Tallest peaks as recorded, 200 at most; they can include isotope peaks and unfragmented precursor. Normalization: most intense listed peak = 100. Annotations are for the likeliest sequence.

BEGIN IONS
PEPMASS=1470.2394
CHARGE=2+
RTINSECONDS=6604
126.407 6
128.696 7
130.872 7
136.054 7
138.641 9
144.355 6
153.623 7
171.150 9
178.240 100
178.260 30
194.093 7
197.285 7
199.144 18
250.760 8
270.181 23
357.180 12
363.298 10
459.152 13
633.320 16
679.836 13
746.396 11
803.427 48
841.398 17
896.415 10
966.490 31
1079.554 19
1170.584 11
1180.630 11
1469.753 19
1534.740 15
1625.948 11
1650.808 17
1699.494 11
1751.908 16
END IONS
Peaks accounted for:
633.320 y6
746.396 y7 +L
803.427 y8 +G
966.490 y9 +Y
1079.554 y10 +L
1180.630 y11 +T
1650.808 y15
1751.908 y16 +T
199.144 b2 +VV
270.181 b3 +A
841.398 b10
1534.740 y14-17
1170.584 b13-18
171.150 a2
357.180 internal-VQE
Candidate: VVAIGDGGGDVTFTVQENTLYGLDNTVGK, 90%
Modifications: none | Chemical formula: C128H203N33O46 | Monoisotopic mass: 2938.4560 Da | Precursor mass error: +2.8 ppm | Intensity explained: 48% | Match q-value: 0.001 | Precursor neutral mass: 2938.464 Da | Order taken from the database: I4-D10, V11-F13, V15-N18, D24-K29

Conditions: Source organism: Moorella thermoacetica ATCC 39073. Recorded for this sample: strain: ATCC 39073. The peptides come from proteins digested with trypsin. The mass spectrometer used was Orbitrap Fusion Lumos, with HCD as the fragmentation method.